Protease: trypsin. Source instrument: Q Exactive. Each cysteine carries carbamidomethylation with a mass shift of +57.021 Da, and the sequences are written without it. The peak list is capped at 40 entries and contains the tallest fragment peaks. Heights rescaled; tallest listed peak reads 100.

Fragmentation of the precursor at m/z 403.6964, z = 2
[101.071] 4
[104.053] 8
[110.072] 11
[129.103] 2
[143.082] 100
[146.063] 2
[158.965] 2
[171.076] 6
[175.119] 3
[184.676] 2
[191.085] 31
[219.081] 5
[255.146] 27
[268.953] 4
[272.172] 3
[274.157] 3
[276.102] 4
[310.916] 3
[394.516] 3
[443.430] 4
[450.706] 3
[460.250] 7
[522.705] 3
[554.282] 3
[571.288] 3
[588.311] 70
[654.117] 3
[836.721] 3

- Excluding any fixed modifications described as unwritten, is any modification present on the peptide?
  None to report.

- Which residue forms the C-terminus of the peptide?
  Arginine, symbol R.

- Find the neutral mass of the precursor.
  805.378 Da. Working: subtract the proton mass 1.00728 from the m/z, then multiply by 2.

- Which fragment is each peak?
  175.119 -> y1 +R; 272.172 -> y2 +P; 460.250 -> y4 +ST; 588.311 -> y6 +GA; 219.081 -> b2 +SM; 276.102 -> b3 +G; 255.146 -> y2-NH3; 571.288 -> y6-NH3; 191.085 -> a2; 104.053 -> imm M

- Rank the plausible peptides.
  SMGASTPR - 99%

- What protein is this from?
  Oligopeptide transport system permease protein OppC (FUT82_11295, A0A0B7GPW9, Treponema phagedenis), residues 256 to 263; the same sequence is also encoded elsewhere (other genes: 1).

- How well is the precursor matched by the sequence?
  A theoretical m/z of 403.6949 puts the error at +3.7 ppm.

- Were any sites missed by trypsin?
  No missed sites.

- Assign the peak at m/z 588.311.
  The peak at m/z 588.311 is y6: the last 6 residues (GASTPR), charge 1+.